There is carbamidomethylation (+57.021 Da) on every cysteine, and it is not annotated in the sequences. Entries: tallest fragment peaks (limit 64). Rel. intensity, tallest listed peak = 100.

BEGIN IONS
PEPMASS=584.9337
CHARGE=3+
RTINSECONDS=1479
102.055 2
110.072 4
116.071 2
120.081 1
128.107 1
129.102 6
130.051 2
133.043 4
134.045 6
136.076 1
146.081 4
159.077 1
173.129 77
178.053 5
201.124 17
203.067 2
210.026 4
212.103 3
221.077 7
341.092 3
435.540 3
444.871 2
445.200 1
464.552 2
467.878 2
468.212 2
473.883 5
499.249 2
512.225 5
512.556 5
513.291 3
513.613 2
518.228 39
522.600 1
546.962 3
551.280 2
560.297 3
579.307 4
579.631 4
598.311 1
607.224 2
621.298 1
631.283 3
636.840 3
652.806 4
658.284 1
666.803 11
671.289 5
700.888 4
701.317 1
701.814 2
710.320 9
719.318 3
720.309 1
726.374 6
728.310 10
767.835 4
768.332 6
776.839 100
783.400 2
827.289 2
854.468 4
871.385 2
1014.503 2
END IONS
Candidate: SLPNMRVQKCSCASD
Posterior probability: 0.90
Calculated monoisotopic mass: 1751.7753 Da
Mass error: +2.3 ppm
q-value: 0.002
Observed mass: 1751.779 Da
Residues the ladder does not order: S1-L2, M5-A13
Peaks accounted for: 133.04 (C(cam) immonium), 134.05 (y1+), 159.08 (int AS), 173.13 (a2+), 201.12 (b2+), 203.07 (y2-H2O+), 212.10 (int PN), 221.08 (y2+), 499.25 (int PNMR), 518.23 (y13+++), 598.31 (int PNMRV), 671.29 (y11++), 726.37 (int PNMRVQ), 728.31 (y12++), 767.84 (y13-H2O++), 768.33 (y13-NH3++), 776.84 (y13++)

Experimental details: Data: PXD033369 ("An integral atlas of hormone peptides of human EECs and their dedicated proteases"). The sample was prepared from Homo sapiens. Experimental condition: genotype: wild type. The peptides were not produced by a protease digestion step. Instrument for these spectra: Orbitrap Exploris 480.